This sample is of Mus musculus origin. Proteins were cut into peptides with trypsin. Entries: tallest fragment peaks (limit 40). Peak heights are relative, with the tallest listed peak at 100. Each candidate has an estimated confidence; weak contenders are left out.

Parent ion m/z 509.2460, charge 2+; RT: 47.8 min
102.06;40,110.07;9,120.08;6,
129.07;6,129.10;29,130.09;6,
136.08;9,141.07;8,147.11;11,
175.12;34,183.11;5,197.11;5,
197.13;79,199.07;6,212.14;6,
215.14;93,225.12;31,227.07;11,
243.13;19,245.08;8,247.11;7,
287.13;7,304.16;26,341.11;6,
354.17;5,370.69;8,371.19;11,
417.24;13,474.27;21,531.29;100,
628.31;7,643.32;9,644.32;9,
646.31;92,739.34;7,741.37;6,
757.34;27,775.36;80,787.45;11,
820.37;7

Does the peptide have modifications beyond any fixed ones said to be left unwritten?
The answer is no.

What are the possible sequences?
{"ELEDGGLER": "confident, 99%"}

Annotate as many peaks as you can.
531.29 y(5), 215.14 a(2), 646.31 y(6), 775.36 y(7), 102.06 a(1), 175.12 y(1), 225.12 b(2)-H2O, 757.34 y(7)-H2O, 304.16 y(2), 474.27 y(4), 243.13 b(2), 417.24 y(3), 227.07 internal ED-H2O, 245.08 internal ED, 628.31 y(6)-H2O, 287.13 y(2)-NH3, 354.17 b(3)-H2O

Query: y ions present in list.
y1, y2, y3, y4, y5, y6 and y7.

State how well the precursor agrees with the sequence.
By calculation the m/z is 509.2460, which means an error of 0.0 ppm.

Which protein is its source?
Epoxide hydrolase 1 (Ephx1, Q9D379), residues 339 to 347.